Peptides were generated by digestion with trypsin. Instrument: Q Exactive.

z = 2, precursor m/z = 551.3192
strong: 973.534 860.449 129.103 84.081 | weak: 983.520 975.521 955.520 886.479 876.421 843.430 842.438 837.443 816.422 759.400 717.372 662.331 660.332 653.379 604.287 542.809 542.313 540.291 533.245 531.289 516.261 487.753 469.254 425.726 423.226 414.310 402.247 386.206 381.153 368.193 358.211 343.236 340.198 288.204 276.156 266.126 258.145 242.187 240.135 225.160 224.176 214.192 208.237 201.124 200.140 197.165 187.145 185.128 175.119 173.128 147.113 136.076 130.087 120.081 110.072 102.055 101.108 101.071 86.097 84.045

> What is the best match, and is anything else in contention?
KLTVEENIR (prob. 0.99)

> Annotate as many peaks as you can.
84.045 [immonium E-H2O]; 84.081 [immonium K-NH3]; 86.097 [immonium L/I]; 101.108 [a1]; 102.055 [immonium E]; 173.128 [TV-CO internal]; 175.119 [y1]; 201.124 [TV internal]; 214.192 [a2]; 224.176 [b2-H2O]; 225.160 [b2-NH3]; 242.187 [b2]; 288.204 [y2]; 343.236 [b3]; 402.247 [y3]; 531.289 [y4]; 542.313 [precursor-H2O(2+)]; 542.809 [precursor-NH3(2+)]; 660.332 [y5]; 759.400 [y6]; 842.438 [y7-H2O]; 843.430 [y7-NH3]; 860.449 [y7]; 955.520 [y8-H2O]; 973.534 [y8]

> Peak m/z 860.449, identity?
m/z 860.449 is assigned as y7, that is, the last 7 residues (TVEENIR), charge 1+.

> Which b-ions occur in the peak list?
b2 and b3.